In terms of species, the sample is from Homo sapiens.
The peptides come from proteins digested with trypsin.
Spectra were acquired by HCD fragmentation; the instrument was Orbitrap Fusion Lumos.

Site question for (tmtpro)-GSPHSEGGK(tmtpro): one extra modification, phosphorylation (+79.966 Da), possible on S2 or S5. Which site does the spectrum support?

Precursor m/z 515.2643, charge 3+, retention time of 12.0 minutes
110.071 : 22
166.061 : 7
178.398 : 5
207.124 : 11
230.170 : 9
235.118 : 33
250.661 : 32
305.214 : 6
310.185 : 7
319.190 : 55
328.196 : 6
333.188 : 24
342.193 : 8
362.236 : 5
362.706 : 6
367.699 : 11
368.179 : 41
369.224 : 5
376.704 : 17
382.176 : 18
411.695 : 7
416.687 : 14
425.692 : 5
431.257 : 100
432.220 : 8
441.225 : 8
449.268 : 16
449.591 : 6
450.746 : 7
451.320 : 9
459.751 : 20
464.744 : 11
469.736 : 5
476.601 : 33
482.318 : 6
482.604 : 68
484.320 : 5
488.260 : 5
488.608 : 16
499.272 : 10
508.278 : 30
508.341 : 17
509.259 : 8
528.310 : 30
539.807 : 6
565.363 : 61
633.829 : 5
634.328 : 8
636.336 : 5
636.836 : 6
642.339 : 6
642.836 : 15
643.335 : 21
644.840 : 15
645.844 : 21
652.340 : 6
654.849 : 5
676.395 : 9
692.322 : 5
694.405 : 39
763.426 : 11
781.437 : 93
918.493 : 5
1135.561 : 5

So it is S2: (tmtpro)-GS(ph)PHSEGGK(tmtpro). Ion(s) y6++ at 459.751, y7++ at 508.278 and y5 at 781.437: match for S2, no match for S5.

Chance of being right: 0.99
Peak annotations: 110.071 H immonium | 207.124 internal-PH-CO | 235.118 internal-PH | 305.214 cleaved tag | 333.188 b4-H3PO4++ | 362.236 b1 | 376.704 b5-H3PO4++ | 382.176 b4++ | 416.687 b5-H2O++ | 425.692 b5++ | 431.257 b2-H3PO4 | 441.225 b6-H3PO4++ | 450.746 y6-H2O++ | 451.320 y1 | 459.751 y6++ | 469.736 b7-H3PO4++ | 482.604 parent-H3PO4+++ | 499.272 y7-H2O++ | 508.278 y7++ | 508.341 y2 | 509.259 parent-H2O+++ | 528.310 b3-H3PO4 | 565.363 y3 | 676.395 y4-H2O | 694.405 y4 | 763.426 y5-H2O | 781.437 y5 | 918.493 y6